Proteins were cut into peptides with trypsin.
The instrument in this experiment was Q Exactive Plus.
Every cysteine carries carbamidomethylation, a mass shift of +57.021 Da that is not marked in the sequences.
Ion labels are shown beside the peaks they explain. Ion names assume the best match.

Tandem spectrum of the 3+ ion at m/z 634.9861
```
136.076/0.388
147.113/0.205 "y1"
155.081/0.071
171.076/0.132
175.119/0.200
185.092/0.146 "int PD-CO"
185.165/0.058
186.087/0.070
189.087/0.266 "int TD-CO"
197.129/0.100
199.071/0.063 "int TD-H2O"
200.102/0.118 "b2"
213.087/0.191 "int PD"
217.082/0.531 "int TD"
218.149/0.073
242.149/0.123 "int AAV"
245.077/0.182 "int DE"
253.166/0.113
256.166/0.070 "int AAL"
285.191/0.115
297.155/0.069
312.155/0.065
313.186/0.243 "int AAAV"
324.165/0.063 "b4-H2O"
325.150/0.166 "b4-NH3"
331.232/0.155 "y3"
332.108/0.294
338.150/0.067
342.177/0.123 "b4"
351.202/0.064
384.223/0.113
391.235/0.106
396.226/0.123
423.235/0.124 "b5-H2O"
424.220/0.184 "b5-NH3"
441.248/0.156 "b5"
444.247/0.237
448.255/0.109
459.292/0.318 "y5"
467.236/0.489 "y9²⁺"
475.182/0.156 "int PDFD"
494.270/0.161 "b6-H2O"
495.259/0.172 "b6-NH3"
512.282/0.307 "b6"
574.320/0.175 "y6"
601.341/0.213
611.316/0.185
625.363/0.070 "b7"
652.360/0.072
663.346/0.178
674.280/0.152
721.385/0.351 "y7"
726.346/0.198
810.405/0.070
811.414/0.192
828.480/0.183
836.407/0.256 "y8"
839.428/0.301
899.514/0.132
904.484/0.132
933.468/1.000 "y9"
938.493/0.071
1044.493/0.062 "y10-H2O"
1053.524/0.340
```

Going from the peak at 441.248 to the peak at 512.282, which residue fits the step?
That is a gap of 71.034, so it matches alanine (A) (residue mass 71.037).

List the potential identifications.
* QAAAVALTDEPDFDGAALK [99%]

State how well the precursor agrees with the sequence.
From the calculated m/z, 634.9863, an error of -0.3 ppm follows.

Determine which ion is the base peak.
That's y9 at m/z 933.468, in other words the last 9 residues (PDFDGAALK), charge 1+.